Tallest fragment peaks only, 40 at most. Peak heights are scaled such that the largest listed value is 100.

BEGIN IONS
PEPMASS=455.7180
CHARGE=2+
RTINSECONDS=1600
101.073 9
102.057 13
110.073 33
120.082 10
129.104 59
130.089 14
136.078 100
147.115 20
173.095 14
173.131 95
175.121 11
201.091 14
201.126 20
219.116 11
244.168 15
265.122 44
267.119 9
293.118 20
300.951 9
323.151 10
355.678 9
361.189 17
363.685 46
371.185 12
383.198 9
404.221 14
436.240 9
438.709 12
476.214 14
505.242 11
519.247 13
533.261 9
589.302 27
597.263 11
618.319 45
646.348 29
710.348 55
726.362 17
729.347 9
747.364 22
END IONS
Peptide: YEVDGAEK, probability 0.99
Modified residues: none | Precursor error: +14.8 ppm | Source protein: Dihydrolipoyl dehydrogenase (lpdA, A0AAW9K3A7) | Location: 255-262 | Species: Carnobacterium maltaromaticum | Residues whose order the peaks leave open: G5-E7
Assignments: 102.057 imm(E) | 129.104 y1-H2O | 130.089 y1-NH3 | 136.078 imm(Y) | 147.115 y1 | 265.122 a2 | 293.118 b2 | 404.221 y4 | 519.247 y5 | 618.319 y6 | 729.347 y7-H2O | 747.364 y7

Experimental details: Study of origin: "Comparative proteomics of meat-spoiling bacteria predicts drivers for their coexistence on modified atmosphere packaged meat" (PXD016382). Sample details: material: bacterial cells; medium: meat simulation medium; time: exponential growth phase. Peptides were produced with trypsin as the protease. The instrument in this experiment was Q Exactive HF-X; ions were fragmented by HCD.